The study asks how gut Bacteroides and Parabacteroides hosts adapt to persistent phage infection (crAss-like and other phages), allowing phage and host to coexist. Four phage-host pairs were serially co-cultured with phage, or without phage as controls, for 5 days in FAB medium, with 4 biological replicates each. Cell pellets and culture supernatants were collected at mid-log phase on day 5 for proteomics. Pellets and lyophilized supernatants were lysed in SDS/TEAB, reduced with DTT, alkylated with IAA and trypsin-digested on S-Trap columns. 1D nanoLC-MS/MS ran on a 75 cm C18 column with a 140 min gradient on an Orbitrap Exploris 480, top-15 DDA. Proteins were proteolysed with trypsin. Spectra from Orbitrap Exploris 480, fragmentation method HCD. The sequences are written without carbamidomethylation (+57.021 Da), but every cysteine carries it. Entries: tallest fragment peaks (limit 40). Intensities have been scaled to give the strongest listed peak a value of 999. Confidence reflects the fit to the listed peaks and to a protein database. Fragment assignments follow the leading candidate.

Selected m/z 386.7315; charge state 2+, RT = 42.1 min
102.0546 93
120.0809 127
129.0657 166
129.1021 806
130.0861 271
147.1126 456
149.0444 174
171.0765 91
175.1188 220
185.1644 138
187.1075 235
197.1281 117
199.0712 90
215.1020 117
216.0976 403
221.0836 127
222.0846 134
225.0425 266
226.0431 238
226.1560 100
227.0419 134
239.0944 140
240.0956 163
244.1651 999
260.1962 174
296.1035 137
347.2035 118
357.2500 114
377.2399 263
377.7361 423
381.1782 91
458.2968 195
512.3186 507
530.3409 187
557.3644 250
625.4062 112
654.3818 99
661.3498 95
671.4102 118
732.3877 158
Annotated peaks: 147.11 [y1 +K] | 244.17 [y2 +P] | 357.25 [y3 +I] | 458.30 [y4 +T] | 557.36 [y5 +V] | 671.41 [y6 +N] | 216.10 [b2 +TN] | 129.10 [y1-18] | 130.09 [y1-17] | 226.16 [y2-18] | 654.38 [y6-17] | 199.07 [b2-17]
Match: TNVTIPK (99%)
Modified residues: none | Chemical formula: C34H61N9O11 | Theoretical neutral mass: 771.4491 Da | Error: -0.8 ppm | Measured neutral mass: 771.448 Da | Order not fixed by the main ion series: none